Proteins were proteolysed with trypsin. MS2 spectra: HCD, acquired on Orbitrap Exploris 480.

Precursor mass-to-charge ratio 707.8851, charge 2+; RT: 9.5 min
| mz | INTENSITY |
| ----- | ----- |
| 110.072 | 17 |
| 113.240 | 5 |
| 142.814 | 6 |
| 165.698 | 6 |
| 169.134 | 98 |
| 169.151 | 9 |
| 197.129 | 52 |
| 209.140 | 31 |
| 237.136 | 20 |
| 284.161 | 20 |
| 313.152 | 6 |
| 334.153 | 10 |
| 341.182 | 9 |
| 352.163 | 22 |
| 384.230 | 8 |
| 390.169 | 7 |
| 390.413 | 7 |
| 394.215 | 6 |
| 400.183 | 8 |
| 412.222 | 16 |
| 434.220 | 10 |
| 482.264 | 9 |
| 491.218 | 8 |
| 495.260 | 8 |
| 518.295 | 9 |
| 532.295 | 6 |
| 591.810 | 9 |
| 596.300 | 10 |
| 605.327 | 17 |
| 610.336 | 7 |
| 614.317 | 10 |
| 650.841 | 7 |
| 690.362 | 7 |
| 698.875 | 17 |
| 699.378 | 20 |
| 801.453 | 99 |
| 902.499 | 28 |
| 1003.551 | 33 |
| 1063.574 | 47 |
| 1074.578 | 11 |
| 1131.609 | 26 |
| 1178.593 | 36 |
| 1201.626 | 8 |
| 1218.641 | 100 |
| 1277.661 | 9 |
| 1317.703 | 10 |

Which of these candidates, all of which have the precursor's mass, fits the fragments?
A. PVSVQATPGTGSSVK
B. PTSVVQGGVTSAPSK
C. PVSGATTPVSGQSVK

Answer: C

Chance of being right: 99%
Fragment ions:
518.295  y5
605.327  y6 +S
801.453  y8 +PV
902.499  y9 +T
1003.551  y10 +T
1074.578  y11 +A
1131.609  y12 +G
1218.641  y13 +S
1317.703  y14 +V
197.129  b2 +PV
284.161  b3 +S
341.182  b4 +G
412.222  b5 +A
614.317  b7 +TT
1201.626  y13-NH3
650.841  y14-NH3++
394.215  b5-H2O
495.260  b6-H2O
596.300  b7-H2O
169.134  a2
698.875  prec-H2O++
699.378  prec-NH3++